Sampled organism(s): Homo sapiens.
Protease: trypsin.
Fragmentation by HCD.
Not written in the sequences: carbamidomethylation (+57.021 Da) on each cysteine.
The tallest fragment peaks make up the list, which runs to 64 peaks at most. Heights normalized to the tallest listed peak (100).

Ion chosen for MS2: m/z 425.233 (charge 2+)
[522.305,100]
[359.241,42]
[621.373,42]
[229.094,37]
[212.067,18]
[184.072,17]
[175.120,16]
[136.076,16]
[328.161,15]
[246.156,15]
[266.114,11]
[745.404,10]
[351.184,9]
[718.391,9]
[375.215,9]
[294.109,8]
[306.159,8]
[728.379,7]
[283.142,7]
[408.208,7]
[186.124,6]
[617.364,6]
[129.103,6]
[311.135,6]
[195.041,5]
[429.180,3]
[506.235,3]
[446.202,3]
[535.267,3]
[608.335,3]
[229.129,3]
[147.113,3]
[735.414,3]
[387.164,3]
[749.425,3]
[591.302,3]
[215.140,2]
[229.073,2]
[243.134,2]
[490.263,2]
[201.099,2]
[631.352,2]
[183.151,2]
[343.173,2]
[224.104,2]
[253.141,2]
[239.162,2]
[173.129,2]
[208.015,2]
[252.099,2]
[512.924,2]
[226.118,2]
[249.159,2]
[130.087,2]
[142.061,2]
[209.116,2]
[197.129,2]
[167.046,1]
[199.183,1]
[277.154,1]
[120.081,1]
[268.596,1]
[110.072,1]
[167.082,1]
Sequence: NNVYLAR
Probability: 99%
Elemental formula: C37H60N12O11; Monoisotopic mass: 848.4505 Da; Share of listed intensity explained: 64%; Measured neutral mass: 848.451 Da; Residues whose order the peaks leave open: none
Assigned peaks:
[522.305,100] (y4+)
[359.241,42] (y3+)
[621.373,42] (y5+)
[229.094,37] (b2+)
[212.067,18] (b2-NH3+)
[184.072,17] (?)
[175.120,16] (y1+)
[136.076,16] (imm(Y))
[328.161,15] (b3+)
[246.156,15] (y2+)
[266.114,11] (?)
[745.404,10] (?)
[351.184,9] (?)
[718.391,9] (y6-NH3+)
[375.215,9] (?)
[294.109,8] (?)
[306.159,8] (?)
[728.379,7] (?)
[283.142,7] (?)
[408.208,7] (?)
[186.124,6] (?)
[617.364,6] (?)
[129.103,6] (?)
[311.135,6] (b3-NH3+)
[195.041,5] (?)
[429.180,3] (?)
[506.235,3] (?)
[446.202,3] (?)
[535.267,3] (?)
[608.335,3] (?)
[229.129,3] (y2-NH3+)
[147.113,3] (?)
[735.414,3] (y6+)
[387.164,3] (?)
[749.425,3] (?)
[591.302,3] (?)
[215.140,2] (?)
[229.073,2] (?)
[243.134,2] (?)
[490.263,2] (int(NVYL))
[201.099,2] (a2+)
[631.352,2] (?)
[183.151,2] (?)
[343.173,2] (?)
[224.104,2] (?)
[253.141,2] (y4-NH3++)
[239.162,2] (?)
[173.129,2] (?)
[208.015,2] (?)
[252.099,2] (?)
[512.924,2] (?)
[226.118,2] (?)
[249.159,2] (int(YL-CO))
[130.087,2] (?)
[142.061,2] (?)
[209.116,2] (?)
[197.129,2] (?)
[167.046,1] (?)
[199.183,1] (?)
[277.154,1] (int(YL))
[120.081,1] (?)
[268.596,1] (?)
[110.072,1] (?)
[167.082,1] (?)